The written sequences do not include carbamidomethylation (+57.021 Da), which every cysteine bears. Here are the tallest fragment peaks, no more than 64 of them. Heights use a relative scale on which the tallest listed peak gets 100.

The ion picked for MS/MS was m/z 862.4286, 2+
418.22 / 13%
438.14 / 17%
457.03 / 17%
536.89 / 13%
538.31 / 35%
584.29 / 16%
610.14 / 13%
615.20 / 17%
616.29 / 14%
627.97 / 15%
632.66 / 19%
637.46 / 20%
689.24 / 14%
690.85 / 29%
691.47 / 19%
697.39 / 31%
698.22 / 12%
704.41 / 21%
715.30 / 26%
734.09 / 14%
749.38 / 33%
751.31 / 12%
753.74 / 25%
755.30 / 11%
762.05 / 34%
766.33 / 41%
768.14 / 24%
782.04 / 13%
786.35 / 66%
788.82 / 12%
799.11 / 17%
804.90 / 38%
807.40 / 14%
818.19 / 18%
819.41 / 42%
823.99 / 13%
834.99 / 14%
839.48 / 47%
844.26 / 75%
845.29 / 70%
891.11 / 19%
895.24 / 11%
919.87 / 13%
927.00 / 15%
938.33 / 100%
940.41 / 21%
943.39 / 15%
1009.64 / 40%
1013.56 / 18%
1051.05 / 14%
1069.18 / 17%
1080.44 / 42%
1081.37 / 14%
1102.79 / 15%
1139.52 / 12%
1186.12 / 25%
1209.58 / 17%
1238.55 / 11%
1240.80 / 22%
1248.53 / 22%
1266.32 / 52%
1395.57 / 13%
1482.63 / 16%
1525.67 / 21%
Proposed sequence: ALGSEGEAAATEVDLER(+6), 0.99
Elemental formula: C64[13C]6H116N20O30 | Calculated mass: 1722.8368 Da | Intensity explained: 36% | Bond coverage: 10 of 16 | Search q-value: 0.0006 | Protein's organism: Mus musculus | Observed mass: 1722.843 Da | Stretches of unproven order: A1-G3, A10-T11, D14-R17
Explained peaks:
- y4, 538.31
- y5, 637.46
- b8, 715.30
- y6, 766.33
- b9-H2O, 768.14
- b9, 786.35
- y8, 938.33
- b11-H2O, 940.41
- y9, 1009.64
- y10, 1080.44
- y10 iso1, 1081.37
- y11, 1209.58
- y12-H2O, 1248.53
- y12, 1266.32
- y13, 1395.57
- y14, 1482.63
- b16-H2O, 1525.67

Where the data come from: Derived from Mus musculus. TtT/GF cells SILAC-labelled (light Arg/Lys vs 13C6 Arg/Lys); vehicle (light) mixed with TGFβ or SB431542 (heavy) samples; proteins fractionated into about 24 fractions; LC-MS/MS on LTQ Orbitrap. Experimental condition: strain: TtT/GF; material: cultured cells; silac mix: vehicle (light) and SB431542 TGFβ receptor I inhibitor (heavy); fraction: fraction 1. Proteolytic enzyme: trypsin. The mass spectrometer was LTQ Orbitrap. Low-resolution MS/MS; allow 0.5 m/z on fragment masses.